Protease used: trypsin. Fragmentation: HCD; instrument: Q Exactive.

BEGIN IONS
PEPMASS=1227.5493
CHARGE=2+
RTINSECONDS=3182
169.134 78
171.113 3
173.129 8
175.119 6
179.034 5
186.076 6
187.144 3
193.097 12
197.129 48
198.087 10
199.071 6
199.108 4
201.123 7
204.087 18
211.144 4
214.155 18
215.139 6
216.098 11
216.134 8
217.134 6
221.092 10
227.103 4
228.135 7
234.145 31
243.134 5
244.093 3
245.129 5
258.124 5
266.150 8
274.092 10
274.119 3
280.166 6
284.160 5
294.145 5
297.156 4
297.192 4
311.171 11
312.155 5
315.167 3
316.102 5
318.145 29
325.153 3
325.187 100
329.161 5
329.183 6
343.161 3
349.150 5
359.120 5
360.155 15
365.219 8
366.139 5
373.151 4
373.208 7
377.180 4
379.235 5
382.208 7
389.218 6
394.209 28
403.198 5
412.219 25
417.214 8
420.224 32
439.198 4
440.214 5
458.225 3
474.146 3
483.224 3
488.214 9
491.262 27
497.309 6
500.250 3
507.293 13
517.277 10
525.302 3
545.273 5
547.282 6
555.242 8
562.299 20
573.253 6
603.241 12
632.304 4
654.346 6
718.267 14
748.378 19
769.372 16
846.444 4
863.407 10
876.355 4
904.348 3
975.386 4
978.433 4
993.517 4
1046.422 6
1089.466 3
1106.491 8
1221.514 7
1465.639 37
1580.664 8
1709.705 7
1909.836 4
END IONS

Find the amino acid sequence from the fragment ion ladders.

The neutral mass calculated from the precursor m/z 1227.5493 and charge 2+ is 2453.084 Da.

The y ions, taken from the C-terminus, build up from water plus a proton (19.018):
y2 234.145: +215.127 = a gap that fits K + S (order open)
y3 420.224: +186.079 = W
y4 491.262: +71.038 = A
y5 562.299: +71.037 = A
y6 748.378: +186.079 = W
y7 863.407: +115.029 = D
y8 978.433: +115.026 = D
y9 1106.491: +128.058 = Q
y10 1221.514: +115.023 = D
y12 1465.639: +244.125 = a gap that fits F + P, or L/I + M (order open)
y13 1580.664: +115.025 = D
y14 1709.705: +129.041 = E
y16 1909.836: +200.131 = a gap that fits L/I + S, or T + V (order open)
Last y ion to whole peptide (MH+): 544.26 = an unresolved gap

Here is the b series, read from the N-terminus and starting from a proton (1.007):
b2 221.092: +220.085 = a gap that fits G + Y (order open)
b3 318.145: +97.053 = P
b4 417.214: +99.069 = V
b5 545.273: +128.059 = Q
b6 632.304: +87.031 = S

b 632.304 plus y 1709.705 differs from the neutral mass plus two protons by 113.09 = L/I

Sequence with mass gaps: [gap 220.085]PVQSLED[gap 244.125]DQDDWAAW[gap 215.127]. Read L as L or I.

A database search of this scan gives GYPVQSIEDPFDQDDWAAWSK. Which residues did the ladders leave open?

GY weighs 220.085, for the gap of 220.085.
PF weighs 244.121, for the gap of 244.125.
SK weighs 215.127, for the gap of 215.127.
Total: 2453.081 Da calculated, 2453.084 Da from the precursor.

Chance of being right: 0.99
Fragment annotation: 193.097 is a2 | 216.134 is y2-H2O | 221.092 is b2 | 234.145 is y2 | 297.156 is int. VQS-H2O | 311.171 is int. QSI-H2O | 315.167 is int. VQS | 318.145 is b3 | 325.187 is int. PVQ | 329.161 is int. WAA | 329.183 is int. QSI | 359.120 is int. DQD | 360.155 is int. DPF | 373.151 is int. DWA | 389.218 is a4 | 403.198 is y3-NH3 | 412.219 is int. PVQS | 417.214 is b4 | 420.224 is y3 | 458.225 is int. QSIE | 474.146 is int. DQDD | 488.214 is int. PFDQ | 491.262 is y4 | 517.277 is a5 | 525.302 is int. PVQSI | 545.273 is b5 | 562.299 is y5 | 603.241 is int. PFDQD | 632.304 is b6 | 654.346 is int. PVQSIE | 718.267 is int. PFDQDD | 748.378 is y6 | 863.407 is y7 | 978.433 is y8 | 1089.466 is y9-NH3 | 1106.491 is y9 | 1221.514 is y10 | 1465.639 is y12 | 1580.664 is y13 | 1709.705 is y14 | 1909.836 is y16